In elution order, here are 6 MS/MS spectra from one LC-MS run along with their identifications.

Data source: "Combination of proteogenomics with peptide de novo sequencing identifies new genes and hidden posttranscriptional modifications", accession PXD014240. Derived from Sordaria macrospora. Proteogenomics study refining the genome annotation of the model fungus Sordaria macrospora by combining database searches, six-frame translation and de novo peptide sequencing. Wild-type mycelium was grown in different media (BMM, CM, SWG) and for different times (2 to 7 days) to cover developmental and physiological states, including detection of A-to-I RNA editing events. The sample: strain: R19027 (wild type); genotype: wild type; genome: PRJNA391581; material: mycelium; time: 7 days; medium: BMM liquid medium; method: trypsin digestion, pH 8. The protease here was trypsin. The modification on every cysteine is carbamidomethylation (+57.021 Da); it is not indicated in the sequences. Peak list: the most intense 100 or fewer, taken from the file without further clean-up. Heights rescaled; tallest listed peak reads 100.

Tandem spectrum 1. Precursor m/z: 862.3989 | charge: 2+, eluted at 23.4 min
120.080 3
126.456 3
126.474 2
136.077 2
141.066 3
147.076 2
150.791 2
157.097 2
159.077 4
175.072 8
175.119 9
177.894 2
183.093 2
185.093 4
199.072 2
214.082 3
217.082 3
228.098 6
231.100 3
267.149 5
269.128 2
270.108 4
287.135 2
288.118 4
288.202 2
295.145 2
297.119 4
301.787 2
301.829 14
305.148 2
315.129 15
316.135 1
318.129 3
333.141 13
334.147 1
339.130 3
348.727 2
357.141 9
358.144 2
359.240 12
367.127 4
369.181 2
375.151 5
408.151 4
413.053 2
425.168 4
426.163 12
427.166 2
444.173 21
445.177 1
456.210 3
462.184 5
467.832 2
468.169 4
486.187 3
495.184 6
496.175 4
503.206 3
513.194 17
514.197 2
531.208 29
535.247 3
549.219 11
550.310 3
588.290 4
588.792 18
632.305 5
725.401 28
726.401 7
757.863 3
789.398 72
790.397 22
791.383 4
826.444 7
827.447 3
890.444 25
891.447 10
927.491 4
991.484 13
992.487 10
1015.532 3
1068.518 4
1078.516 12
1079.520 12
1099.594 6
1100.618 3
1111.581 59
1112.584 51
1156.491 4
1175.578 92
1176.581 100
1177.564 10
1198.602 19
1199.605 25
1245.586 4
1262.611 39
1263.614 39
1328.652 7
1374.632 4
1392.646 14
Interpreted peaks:
m/z 141.066: int GT-H2O
m/z 147.076: a(2)
m/z 157.097: int SP-CO
m/z 159.077: int GT
m/z 175.072: b(2)
m/z 175.119: y(1)
m/z 185.093: int SP
m/z 199.072: int ES-H2O
m/z 214.082: b(3)-H2O
m/z 217.082: int ES
m/z 231.100: int TE
m/z 270.108: int GTE-H2O
m/z 288.118: int GTE
m/z 288.202: y(2)
m/z 305.148: a(4)
m/z 315.129: b(4)-H2O
m/z 316.135: int PM[Oxidation]A
m/z 318.129: int TES
m/z 333.141: b(4)
m/z 334.147: b(4) isotope
m/z 359.240: y(3)
m/z 375.151: int SGTE
m/z 444.173: b(5)-H2O
m/z 445.177: b(5)-H2O isotope
m/z 462.184: b(5)
m/z 531.208: b(6)-H2O
m/z 549.219: b(6)
m/z 588.290: y(11)^2+
m/z 789.398: y(7)
m/z 790.397: y(7) isotope
m/z 826.444: y(8)-CH4SO
m/z 827.447: y(8)-CH4SO isotope
m/z 890.444: y(8)
m/z 891.447: y(8) isotope
m/z 927.491: y(9)-CH4SO
m/z 991.484: y(9)
m/z 992.487: y(9) isotope
m/z 1078.516: y(10)
m/z 1079.520: y(10) isotope
m/z 1111.581: y(11)-CH4SO
m/z 1112.584: y(11)-CH4SO isotope
m/z 1175.578: y(11)
m/z 1176.581: y(11) isotope
m/z 1198.602: y(12)-CH4SO
m/z 1199.605: y(12)-CH4SO isotope
m/z 1245.586: y(12)-NH3
m/z 1262.611: y(12)
m/z 1263.614: y(12) isotope
m/z 1374.632: y(13)-NH3
Best match: SSGTESPSTTPM[Oxidation]ADAIR 90%
Modifications: oxidation on M12; Mass error: +5.9 ppm; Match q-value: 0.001; Species: Sordaria macrospora; Observed mass: 1722.783 Da

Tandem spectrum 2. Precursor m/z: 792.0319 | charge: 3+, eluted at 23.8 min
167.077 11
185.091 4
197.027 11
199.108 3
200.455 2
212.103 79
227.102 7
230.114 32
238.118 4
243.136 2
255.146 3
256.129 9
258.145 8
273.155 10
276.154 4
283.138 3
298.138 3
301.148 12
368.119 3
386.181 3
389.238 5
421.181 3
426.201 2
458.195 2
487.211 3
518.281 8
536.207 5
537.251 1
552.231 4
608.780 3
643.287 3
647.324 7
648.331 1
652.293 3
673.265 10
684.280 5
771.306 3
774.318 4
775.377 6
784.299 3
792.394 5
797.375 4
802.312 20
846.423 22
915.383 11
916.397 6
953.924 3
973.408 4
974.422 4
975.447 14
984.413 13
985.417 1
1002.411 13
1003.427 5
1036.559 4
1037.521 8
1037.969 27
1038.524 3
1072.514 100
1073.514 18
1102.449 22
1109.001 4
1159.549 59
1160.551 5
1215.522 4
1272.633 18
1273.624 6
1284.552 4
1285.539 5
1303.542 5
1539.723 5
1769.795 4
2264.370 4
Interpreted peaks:
m/z 185.091: int SP
m/z 199.108: int PE-CO
m/z 212.103: b(3)-H2O
m/z 227.102: int PE
m/z 230.114: b(3)
m/z 243.136: int EL
m/z 258.145: y(2)-H2O
m/z 273.155: a(4)
m/z 276.154: y(2)
m/z 283.138: b(4)-H2O
m/z 298.138: int PEA
m/z 301.148: b(4)
m/z 368.119: int HDD
m/z 389.238: y(3)
m/z 421.181: int PAHD
m/z 487.211: b(10)^2+
m/z 518.281: y(4)
m/z 536.207: int PAHDD
m/z 647.324: y(5)
m/z 648.331: y(5) isotope
m/z 673.265: int PAHDDH
m/z 684.280: int PEAQEE
m/z 775.377: y(6)
m/z 846.423: y(7)
m/z 973.408: b(10)
m/z 975.447: y(8)
m/z 984.413: b(19)-H2O^2+
m/z 1072.514: y(9)
m/z 1073.514: y(9) isotope
m/z 1102.449: b(11)
m/z 1159.549: y(10)
m/z 1160.551: y(10) isotope
m/z 1215.522: b(12)
m/z 1272.633: y(11)
m/z 1284.552: b(13)-H2O
Best match: GTAAPAHDDHELSPEAQEEIEK 99%
Modifications: none; Mass error: +0.8 ppm; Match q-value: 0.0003; Species: Sordaria macrospora; Observed mass: 2373.074 Da

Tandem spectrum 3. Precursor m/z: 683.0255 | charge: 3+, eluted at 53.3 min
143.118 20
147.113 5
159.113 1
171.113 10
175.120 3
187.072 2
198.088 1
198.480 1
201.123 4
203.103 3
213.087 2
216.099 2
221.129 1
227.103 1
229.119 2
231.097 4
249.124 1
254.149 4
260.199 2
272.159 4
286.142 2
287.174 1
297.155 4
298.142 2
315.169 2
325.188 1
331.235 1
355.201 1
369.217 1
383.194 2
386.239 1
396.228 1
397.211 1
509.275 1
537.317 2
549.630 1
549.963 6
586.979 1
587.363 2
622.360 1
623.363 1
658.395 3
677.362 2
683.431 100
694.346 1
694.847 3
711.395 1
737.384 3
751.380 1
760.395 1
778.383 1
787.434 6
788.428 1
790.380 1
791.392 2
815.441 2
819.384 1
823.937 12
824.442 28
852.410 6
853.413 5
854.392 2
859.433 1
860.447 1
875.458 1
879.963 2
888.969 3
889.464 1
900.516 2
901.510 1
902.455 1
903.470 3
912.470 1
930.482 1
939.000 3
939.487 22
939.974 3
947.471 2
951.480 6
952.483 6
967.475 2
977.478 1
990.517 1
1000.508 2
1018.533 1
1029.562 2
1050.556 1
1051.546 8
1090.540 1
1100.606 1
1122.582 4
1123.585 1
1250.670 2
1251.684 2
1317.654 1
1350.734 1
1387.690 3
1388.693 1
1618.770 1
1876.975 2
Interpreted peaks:
m/z 143.118: a(2)
m/z 147.113: y(1)
m/z 171.113: b(2)
m/z 254.149: b(3)-H2O
m/z 260.199: y(2)
m/z 272.159: b(3)
m/z 331.235: y(3)
m/z 383.194: b(4)-H2O
m/z 587.363: y(6)
m/z 658.395: y(7)
m/z 677.362: parent-NH3^3+
m/z 787.434: y(8)
m/z 791.392: a(8)
m/z 815.441: y(16)-NH3^2+
m/z 819.384: b(8)
m/z 823.937: y(16)^2+
m/z 879.963: y(17)-NH3^2+
m/z 900.516: y(9)
m/z 930.482: y(18)-NH3^2+
m/z 939.000: y(18)^2+
m/z 947.471: b(9)
m/z 1000.508: b(10)-H2O
m/z 1018.533: b(10)
m/z 1029.562: y(10)
m/z 1100.606: y(11)
m/z 1876.975: y(18)
Best match: AVTEPEAVKAELEANAAAIK, carrying a sodium ion in place of a proton (+21.982 Da) at an undetermined site 90%
Species: Sordaria macrospora; Observed mass: 2046.055 Da

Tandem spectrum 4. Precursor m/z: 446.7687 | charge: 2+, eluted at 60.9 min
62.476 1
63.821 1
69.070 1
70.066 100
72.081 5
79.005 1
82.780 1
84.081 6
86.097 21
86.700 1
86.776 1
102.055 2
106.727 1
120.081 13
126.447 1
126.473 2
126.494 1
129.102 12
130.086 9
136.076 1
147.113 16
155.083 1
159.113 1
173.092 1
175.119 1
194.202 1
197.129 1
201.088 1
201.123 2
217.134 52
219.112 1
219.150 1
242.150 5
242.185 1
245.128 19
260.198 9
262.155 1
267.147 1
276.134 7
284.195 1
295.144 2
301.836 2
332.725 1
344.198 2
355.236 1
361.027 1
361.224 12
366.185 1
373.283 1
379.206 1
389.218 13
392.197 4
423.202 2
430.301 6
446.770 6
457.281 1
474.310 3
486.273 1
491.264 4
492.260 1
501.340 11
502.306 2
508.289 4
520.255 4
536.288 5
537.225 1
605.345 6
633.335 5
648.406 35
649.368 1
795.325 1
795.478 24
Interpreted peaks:
m/z 70.066: Imm-P
m/z 84.081: Imm-K-NH3
m/z 86.097: Imm-L/I
m/z 120.081: Imm-F
m/z 129.102: y(1)-H2O
m/z 130.086: y(1)-NH3
m/z 147.113: y(1)
m/z 217.134: a(2)
m/z 219.112: int FA
m/z 242.150: int AGL
m/z 242.185: y(2)-H2O
m/z 245.128: b(2)
m/z 260.198: y(2)
m/z 267.147: int FF-CO
m/z 276.134: int FAG
m/z 284.195: int GLI
m/z 295.144: int FF
m/z 355.236: int AGLI
m/z 373.283: y(3)
m/z 389.218: int FAGL
m/z 392.197: b(3)
m/z 423.202: int FFAG
m/z 430.301: y(4)
m/z 446.770: parent^2+
m/z 492.260: a(5)
m/z 501.340: y(5)
m/z 520.255: b(5)
m/z 605.345: a(6)
m/z 633.335: b(6)
m/z 648.406: y(6)
m/z 795.478: y(7)
Best match: PFFAGLIK 99%
Modifications: none; Mass error: +1.1 ppm; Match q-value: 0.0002; Species: Sordaria macrospora; Observed mass: 891.523 Da

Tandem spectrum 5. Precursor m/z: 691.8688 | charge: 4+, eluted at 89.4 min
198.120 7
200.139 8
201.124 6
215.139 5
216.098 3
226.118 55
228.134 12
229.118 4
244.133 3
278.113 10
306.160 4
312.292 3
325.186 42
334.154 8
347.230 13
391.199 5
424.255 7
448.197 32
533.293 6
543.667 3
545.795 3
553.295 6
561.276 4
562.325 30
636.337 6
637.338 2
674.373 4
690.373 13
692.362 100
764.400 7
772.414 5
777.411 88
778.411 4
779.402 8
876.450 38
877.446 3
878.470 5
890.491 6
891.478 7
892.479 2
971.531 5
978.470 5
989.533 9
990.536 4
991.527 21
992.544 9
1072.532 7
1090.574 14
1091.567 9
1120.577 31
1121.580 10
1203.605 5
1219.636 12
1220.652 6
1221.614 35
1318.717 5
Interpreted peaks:
m/z 200.139: int QV-CO
m/z 201.124: int LS
m/z 215.139: int IT
m/z 216.098: int SQ
m/z 226.118: int PQ
m/z 228.134: int QV
m/z 229.118: int LD
m/z 278.113: b(2)
m/z 325.186: int PQV
m/z 347.230: y(3)
m/z 391.199: b(3)
m/z 424.255: int PQVV
m/z 545.795: b(9)^2+
m/z 553.295: int PQVVE
m/z 562.325: y(5)
m/z 764.400: b(13)-H2O^2+
m/z 772.414: y(14)^2+
m/z 777.411: y(7)
m/z 778.411: y(7) isotope
m/z 876.450: b(7)
m/z 877.446: b(7) isotope
m/z 878.470: b(15)-H2O^2+
m/z 890.491: y(8)
m/z 971.531: b(8)-H2O
m/z 989.533: b(8)
m/z 990.536: b(8) isotope
m/z 991.527: y(9)
m/z 992.544: y(18)-H2O^2+
m/z 1090.574: b(9)
m/z 1120.577: y(10)
m/z 1121.580: y(10) isotope
m/z 1203.605: b(10)-H2O
m/z 1219.636: y(11)
m/z 1221.614: b(10)
m/z 1318.717: y(12)
Best match: SW[Trp->Kynurenin]LDKELITMPQVVETLSQSQSIK 85%
Modifications: oxidation to kynurenine on W2; Mass error: +3.5 ppm; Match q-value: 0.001; Species: Sordaria macrospora; Observed mass: 2763.446 Da

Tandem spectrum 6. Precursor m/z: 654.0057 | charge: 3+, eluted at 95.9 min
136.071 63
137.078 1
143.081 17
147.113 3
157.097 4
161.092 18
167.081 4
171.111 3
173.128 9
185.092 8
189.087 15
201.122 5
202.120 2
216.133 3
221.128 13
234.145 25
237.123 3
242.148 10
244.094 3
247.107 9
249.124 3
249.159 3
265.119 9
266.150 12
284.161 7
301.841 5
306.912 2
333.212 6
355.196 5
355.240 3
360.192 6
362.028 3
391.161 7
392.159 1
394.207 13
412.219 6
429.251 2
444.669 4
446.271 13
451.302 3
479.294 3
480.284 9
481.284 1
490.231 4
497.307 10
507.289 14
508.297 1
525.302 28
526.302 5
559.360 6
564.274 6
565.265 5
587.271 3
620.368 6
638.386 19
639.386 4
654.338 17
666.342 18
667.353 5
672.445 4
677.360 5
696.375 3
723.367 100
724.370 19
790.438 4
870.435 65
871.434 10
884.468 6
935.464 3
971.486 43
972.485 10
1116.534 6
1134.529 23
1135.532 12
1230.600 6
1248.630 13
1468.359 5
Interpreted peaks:
m/z 147.113: y(1)
m/z 157.097: int PS-CO
m/z 161.092: a(2)
m/z 167.081: int PS-H2O
m/z 171.111: int VA
m/z 185.092: int PS
m/z 189.087: b(2)
m/z 216.133: y(2)-H2O
m/z 221.128: int TF-CO
m/z 234.145: y(2)
m/z 237.123: int YT-CO
m/z 242.148: int AGI
m/z 244.094: int GGQ[Deamidated]
m/z 247.107: int YT-H2O
m/z 249.124: int TF
m/z 265.119: int YT
m/z 266.150: int PSV-H2O
m/z 284.161: int PSV
m/z 333.212: y(3)
m/z 355.196: int PSVA
m/z 391.161: int FGGQ[Deamidated]
m/z 412.219: int PSVAG
m/z 480.284: y(4)
m/z 481.284: y(4) isotope
m/z 525.302: int PSVAGI
m/z 526.302: int PSVAGI isotope
m/z 666.342: y(6)
m/z 723.367: y(7)
m/z 724.370: y(7) isotope
m/z 870.435: y(8)
m/z 871.434: y(8) isotope
m/z 971.486: y(9)
m/z 972.485: y(9) isotope
m/z 1116.534: y(10)-H2O
m/z 1134.529: y(10)
m/z 1135.532: y(10) isotope
m/z 1230.600: y(11)-NH3
Best match: STPSVAGIIYTFGGQ[Deamidated]FVSK 95%
Modifications: deamidation on Q15; Mass error: -1.9 ppm; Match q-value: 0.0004; Species: Sordaria macrospora; Observed mass: 1958.995 Da